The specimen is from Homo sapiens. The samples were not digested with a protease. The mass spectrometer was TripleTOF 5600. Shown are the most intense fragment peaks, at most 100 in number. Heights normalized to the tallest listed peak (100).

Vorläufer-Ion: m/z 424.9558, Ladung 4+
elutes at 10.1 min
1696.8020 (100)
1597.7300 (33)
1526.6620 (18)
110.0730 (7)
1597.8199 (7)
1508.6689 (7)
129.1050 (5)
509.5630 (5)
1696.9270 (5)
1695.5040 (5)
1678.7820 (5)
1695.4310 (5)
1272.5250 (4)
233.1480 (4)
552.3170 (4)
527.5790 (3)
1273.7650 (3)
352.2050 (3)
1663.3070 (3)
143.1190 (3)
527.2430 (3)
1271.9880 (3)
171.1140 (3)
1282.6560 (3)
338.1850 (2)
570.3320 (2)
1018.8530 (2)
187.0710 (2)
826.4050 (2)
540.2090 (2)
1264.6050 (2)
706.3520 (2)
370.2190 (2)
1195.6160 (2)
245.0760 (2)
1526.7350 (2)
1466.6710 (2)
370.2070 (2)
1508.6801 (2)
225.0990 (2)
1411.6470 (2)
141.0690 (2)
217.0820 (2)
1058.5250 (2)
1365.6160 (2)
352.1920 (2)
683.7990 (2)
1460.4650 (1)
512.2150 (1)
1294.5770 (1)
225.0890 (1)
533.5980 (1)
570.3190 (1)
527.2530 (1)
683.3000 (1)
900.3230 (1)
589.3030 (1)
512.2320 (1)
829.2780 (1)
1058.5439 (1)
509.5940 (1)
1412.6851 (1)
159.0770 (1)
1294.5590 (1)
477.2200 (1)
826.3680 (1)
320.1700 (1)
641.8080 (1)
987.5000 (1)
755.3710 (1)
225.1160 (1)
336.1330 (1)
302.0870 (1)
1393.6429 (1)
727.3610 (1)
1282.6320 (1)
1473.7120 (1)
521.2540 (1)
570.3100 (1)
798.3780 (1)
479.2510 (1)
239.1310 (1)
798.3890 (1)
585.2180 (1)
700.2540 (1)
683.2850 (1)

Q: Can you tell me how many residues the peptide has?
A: It has 16 residues.

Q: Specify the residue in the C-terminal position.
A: L/I = leucine or isoleucine.

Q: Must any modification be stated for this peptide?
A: None.

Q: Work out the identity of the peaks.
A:
m/z 1597.73: y15
m/z 1526.66: y14
m/z 110.07: Imm-H
m/z 509.56: y14^3
m/z 233.15: y2
m/z 552.32: y5-H2O
m/z 143.12: a2
m/z 171.11: b2
m/z 1264.61: y12-H2O
m/z 370.21: y3
m/z 1508.68: y14-H2O
m/z 1411.65: y13
m/z 1058.53: y10
m/z 352.19: y3-H2O
m/z 570.32: y5
m/z 589.30: y11-H2O^2
m/z 641.81: y12^2
m/z 987.50: y9
m/z 1393.64: y13-H2O
m/z 1282.63: y12
m/z 521.25: y10-NH3^2

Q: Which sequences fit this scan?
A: VADESHAGCEKSLHTL [0.99]